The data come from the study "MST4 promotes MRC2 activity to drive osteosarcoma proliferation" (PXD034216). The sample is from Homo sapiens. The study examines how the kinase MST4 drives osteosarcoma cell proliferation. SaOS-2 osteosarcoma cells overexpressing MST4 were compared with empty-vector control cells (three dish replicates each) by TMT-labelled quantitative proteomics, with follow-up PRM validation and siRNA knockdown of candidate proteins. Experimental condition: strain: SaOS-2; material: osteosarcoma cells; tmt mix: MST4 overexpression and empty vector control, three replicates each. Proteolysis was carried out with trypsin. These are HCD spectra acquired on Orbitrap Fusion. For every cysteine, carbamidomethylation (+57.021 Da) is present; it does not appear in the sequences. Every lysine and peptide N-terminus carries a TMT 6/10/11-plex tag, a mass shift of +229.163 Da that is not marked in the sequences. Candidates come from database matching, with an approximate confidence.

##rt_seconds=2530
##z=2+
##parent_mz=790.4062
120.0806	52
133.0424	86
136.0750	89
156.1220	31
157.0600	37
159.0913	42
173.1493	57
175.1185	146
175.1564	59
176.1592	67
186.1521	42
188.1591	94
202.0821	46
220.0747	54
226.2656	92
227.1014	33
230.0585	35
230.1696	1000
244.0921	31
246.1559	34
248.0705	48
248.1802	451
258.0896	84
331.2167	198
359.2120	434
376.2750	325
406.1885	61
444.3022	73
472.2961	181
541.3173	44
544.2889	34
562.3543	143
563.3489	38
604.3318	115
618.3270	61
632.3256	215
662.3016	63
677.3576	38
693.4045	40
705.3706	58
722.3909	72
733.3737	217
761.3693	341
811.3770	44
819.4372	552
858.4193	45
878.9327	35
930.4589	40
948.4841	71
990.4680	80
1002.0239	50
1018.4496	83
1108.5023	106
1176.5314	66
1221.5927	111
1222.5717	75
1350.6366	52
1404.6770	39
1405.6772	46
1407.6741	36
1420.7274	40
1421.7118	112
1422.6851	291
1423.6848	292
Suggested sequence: ELCEPCWK
Conf.: almost certain
Modified residues: only the fixed ones; Calculated monoisotopic mass: 1578.7940 Da; Error: +2.4 ppm; Explained intensity: 59%; Cleavages seen: 7 of 7; Source protein: Tuberin (TSC2, P49815); Protein's organism: Homo sapiens; Observed mass: 1578.798 Da
Identified fragments: 376.2750: y1; 562.3543: y2; 722.3909: y3; 819.4372: y4; 948.4841: y5; 1108.5023: y6; 1221.5927: y7; 359.2120: b1; 472.2961: b2; 632.3256: b3; 761.3693: b4; 858.4193: b5; 1018.4496: b6; 331.2167: a1; 444.3022: a2; 604.3318: a3; 733.3737: a4; 227.1014: EP internal; 258.0896: PC internal; 133.0424: Imm-C(cam); 159.0913: Imm-W; 230.1696: intact tag